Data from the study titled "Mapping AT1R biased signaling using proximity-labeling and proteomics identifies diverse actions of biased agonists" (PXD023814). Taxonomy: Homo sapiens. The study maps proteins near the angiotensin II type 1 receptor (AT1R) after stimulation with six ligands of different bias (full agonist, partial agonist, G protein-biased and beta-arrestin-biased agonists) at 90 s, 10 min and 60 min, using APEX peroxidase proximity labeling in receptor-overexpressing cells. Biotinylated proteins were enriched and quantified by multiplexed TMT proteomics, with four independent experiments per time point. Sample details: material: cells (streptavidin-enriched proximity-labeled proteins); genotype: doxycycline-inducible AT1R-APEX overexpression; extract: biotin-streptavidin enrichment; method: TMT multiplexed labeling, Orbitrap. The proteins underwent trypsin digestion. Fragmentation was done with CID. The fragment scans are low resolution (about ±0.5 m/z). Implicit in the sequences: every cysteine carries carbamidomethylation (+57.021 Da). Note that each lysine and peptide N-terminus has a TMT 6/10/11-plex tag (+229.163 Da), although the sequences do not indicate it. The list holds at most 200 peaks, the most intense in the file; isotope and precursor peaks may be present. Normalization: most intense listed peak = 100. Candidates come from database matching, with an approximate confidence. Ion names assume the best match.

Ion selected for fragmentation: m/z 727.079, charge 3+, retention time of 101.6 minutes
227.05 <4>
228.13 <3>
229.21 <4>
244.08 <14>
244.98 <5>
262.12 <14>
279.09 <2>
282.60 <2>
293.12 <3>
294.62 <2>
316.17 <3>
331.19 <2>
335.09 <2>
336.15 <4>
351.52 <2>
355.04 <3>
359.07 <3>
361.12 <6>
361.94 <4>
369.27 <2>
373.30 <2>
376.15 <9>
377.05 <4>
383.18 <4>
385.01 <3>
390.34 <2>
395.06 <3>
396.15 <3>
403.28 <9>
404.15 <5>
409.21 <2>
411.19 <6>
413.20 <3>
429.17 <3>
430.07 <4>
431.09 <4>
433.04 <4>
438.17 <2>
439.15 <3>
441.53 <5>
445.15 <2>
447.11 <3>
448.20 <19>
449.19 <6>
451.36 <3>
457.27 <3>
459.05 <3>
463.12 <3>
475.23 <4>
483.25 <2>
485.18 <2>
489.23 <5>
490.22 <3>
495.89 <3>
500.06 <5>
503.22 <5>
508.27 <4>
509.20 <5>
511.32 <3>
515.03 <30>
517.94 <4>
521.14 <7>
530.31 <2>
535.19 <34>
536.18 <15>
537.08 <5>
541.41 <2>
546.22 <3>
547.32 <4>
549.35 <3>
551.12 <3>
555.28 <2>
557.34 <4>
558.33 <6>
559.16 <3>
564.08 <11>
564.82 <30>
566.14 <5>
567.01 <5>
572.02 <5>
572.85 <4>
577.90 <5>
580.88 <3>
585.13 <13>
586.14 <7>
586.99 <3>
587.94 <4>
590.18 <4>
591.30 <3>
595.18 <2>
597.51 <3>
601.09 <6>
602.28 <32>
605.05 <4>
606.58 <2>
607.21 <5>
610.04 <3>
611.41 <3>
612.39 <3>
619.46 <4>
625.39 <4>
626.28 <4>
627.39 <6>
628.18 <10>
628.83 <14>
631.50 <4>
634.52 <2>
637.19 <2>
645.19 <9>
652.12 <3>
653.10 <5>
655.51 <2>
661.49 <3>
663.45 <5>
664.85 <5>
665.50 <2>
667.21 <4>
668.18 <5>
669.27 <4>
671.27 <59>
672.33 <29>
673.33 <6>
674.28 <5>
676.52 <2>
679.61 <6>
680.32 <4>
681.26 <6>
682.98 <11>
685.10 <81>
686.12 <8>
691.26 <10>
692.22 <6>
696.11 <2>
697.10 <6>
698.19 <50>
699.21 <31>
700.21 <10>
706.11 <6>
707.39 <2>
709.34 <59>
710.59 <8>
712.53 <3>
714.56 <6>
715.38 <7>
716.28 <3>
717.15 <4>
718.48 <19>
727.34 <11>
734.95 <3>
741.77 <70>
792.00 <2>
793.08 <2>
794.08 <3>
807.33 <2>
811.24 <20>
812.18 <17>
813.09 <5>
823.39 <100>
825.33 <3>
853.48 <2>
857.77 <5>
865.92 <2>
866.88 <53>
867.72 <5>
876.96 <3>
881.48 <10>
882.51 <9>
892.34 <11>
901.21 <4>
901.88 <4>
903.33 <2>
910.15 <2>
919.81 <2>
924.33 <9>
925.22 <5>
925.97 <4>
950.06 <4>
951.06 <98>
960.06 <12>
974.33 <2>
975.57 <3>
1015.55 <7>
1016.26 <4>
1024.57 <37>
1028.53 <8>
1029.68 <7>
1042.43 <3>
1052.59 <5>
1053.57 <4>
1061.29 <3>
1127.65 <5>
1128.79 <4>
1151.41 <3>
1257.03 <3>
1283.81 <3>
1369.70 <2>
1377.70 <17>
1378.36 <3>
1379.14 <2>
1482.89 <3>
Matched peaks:
y2-18 244.08
y2 262.12
y3 361.12
y4 448.20
y4 13C 449.19
b2 457.27
b7(2+) 515.03
y5 535.19
y5 13C 536.18
b3 558.33
b3 13C 559.16
b8(2+) 564.82
b9(2+) 628.83
b4 671.27
b4 13C 672.33
b10(2+) 685.10
y6 698.19
b11(2+) 741.77
y7 811.24
b12(2+) 823.39
b13(2+) 866.88
b6 881.48
y8 924.33
y8 13C 925.22
b15(2+) 960.06
b16(2+) 1024.57
b7 1028.53
b7 13C 1029.68
b8 1127.65
Possible identities:
- LNTIPLFVQLLYSSVEN | confident
Modifications: only the fixed ones
Molecular formula: C99[13C]4H164N21[15N]O29
Theoretical neutral mass: 2178.2139 Da
Share of listed intensity explained: 44%
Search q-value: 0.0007
Taxon: Homo sapiens
Termini: one end was not made by the enzyme
Stretches of unproven order: L1-N2, P5-L6